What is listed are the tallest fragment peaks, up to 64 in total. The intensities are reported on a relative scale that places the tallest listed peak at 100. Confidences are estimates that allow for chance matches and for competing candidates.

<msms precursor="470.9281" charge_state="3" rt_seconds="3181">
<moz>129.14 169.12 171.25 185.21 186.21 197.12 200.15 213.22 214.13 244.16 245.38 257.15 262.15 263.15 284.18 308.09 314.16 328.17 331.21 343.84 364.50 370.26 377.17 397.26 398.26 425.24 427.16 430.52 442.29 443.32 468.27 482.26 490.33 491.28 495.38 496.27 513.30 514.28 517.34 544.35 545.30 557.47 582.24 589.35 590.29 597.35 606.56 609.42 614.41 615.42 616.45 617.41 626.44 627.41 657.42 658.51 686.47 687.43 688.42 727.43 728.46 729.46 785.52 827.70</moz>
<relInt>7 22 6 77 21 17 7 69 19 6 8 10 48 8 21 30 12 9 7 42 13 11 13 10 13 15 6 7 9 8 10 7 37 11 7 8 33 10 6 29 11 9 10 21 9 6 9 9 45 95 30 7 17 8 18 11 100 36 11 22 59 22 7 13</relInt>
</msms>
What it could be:
1) AQQNALVPVIDSR (very high, 99%)
Mods: none | Theoretical neutral mass: 1409.7627 Da | Precursor mass error: -0.1 ppm | Backbone bonds with an ion: 10 of 12 | Source protein: Protein kinase (TGME49_231070, S8F667) | Order not shown by the fragments: A1-Q2, S12-R13
Explained peaks: {"262.15": "y2", "377.17": "y3", "490.33": "y4", "589.35": "y5", "686.47": "y6", "343.84": "y6 2+", "785.52": "y7", "606.56": "y11 2+", "200.15": "b2", "328.17": "b3", "442.29": "b4", "513.30": "b5", "626.44": "b6", "244.16": "y2-H2O", "597.35": "y11-H2O 2+", "425.24": "b4-NH3", "495.38": "b5-H2O", "496.27": "b5-NH3", "491.28": "y4 isotope", "514.28": "b5 isotope", "590.29": "y5 isotope", "627.41": "b6 isotope", "687.43": "y6 isotope"}

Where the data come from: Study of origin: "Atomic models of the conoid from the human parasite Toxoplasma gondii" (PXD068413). The sample was obtained from Toxoplasma gondii. The protein sample was treated with trypsin for digestion. MS instrument: Orbitrap Eclipse. Fragments were measured at unit resolution, so match them within 0.5 m/z.